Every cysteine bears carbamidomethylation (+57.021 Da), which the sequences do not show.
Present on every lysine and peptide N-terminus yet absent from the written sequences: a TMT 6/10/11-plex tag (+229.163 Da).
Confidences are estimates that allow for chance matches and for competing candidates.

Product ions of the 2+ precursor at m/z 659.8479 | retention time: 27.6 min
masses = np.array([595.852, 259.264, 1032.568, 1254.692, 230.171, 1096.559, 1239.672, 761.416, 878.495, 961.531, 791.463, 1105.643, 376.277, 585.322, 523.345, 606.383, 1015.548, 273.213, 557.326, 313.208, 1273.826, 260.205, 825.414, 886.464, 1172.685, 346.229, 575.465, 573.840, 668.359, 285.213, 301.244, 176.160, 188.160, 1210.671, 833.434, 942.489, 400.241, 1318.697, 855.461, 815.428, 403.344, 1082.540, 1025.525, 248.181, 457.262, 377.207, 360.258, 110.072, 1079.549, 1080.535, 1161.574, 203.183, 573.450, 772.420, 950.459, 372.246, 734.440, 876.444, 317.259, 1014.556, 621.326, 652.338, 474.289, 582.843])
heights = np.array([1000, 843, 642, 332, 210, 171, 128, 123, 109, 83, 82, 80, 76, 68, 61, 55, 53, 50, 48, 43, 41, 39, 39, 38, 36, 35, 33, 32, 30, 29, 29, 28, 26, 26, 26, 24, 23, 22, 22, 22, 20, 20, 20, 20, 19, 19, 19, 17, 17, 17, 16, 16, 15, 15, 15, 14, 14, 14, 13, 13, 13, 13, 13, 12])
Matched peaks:
m/z 230.171: cleaved tag
m/z 376.277: y1+
m/z 377.207: b1+
m/z 400.241: b2-CH4SO+
m/z 457.262: b3-CH4SO+
m/z 523.345: y2+
m/z 585.322: b4-CH4SO+
m/z 606.383: y3-CH4SO+
m/z 734.440: y4-CH4SO+
m/z 791.463: y5-CH4SO+
m/z 855.461: y5+
m/z 878.495: y6-CH4SO+
m/z 942.489: y6+
m/z 1318.697: p+
Suggested sequence: M[Oxidation]SGQM[Oxidation]FK
How sure: 0.90
PTMs: oxidation on M1 and oxidation on M5; Monoisotopic mass: 1317.6827 Da; Mass error: -1.1 ppm; Matched intensity: 15%; Bonds covered: 4 of 6; Source protein: Nitrogen regulatory PII-like protein (nrgB, Q07428); Protein positions: 1-7; Species: Bacillus subtilis; Residues the ladder does not order: G3-M5

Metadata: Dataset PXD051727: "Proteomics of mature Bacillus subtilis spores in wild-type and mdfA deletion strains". Sampled organism(s): Bacillus subtilis PY79. Conditions of this sample: strain: PY79; material: mature spores; extract: high pH reversed-phase peptide fraction; fraction: 5. The proteins had been digested by trypsin. Instrument: Orbitrap Fusion.